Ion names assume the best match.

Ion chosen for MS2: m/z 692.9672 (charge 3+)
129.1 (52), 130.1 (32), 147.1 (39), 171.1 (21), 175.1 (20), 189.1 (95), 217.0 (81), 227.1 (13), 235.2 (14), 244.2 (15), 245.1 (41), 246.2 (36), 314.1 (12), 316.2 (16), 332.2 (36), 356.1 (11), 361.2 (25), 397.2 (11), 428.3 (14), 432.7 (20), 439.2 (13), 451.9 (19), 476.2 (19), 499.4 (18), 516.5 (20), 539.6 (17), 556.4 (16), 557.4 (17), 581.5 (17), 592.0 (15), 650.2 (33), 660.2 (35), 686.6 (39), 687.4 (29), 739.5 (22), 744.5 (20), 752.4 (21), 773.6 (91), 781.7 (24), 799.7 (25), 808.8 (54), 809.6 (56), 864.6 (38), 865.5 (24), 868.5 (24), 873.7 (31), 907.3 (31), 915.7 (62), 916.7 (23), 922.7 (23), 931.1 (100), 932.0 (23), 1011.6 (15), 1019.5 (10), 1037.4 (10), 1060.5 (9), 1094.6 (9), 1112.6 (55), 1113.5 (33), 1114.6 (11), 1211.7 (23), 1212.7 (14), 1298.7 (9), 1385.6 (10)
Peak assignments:
| m/z | ion |
|---|---|
| 147.1 | y1 +K |
| 361.2 | y3 +TL |
| 245.1 | y4(2+) +K |
| 739.5 | y6 +SY |
| 868.5 | y7 +E |
| 499.4 | y8(2+) +E |
| 1112.6 | y9 +D |
| 1211.7 | y10 +V |
| 1298.7 | y11 +S |
| 650.2 | y11(2+) |
| 1385.6 | y12 +S |
| 773.6 | y14(2+) +GC |
| 808.8 | y15(2+) +A |
| 873.7 | y16(2+) +E |
| 931.1 | y17(2+) +D |
| 217.0 | b2 +SE |
| 332.2 | b3 +D |
| 129.1 | y1-H2O |
| 314.1 | b3-H2O |
| 189.1 | a2 |
| 1113.5 | y9+i |
| 1212.7 | y10+i |
Peptide candidates:
1. SEDEAGCSSVDEESYKTLK (prob. 0.99)
Mods: none
Theoretical neutral mass: 2075.8841 Da
Intensity explained: 50%
Cleavages seen: 14 of 18
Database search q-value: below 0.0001

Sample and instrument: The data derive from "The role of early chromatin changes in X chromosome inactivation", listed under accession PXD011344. Biological source: Mus musculus. Conditions of this sample: strain: TX1072 female embryonic stem cell line or derived clone; material: embryonic stem cell nuclear extract; extract: anti-FLAG immunoprecipitation, on-bead digest. For digestion, trypsin was used. Run on Orbitrap Fusion, fragmented with HCD. Expect fragment mass errors of up to 0.5 m/z.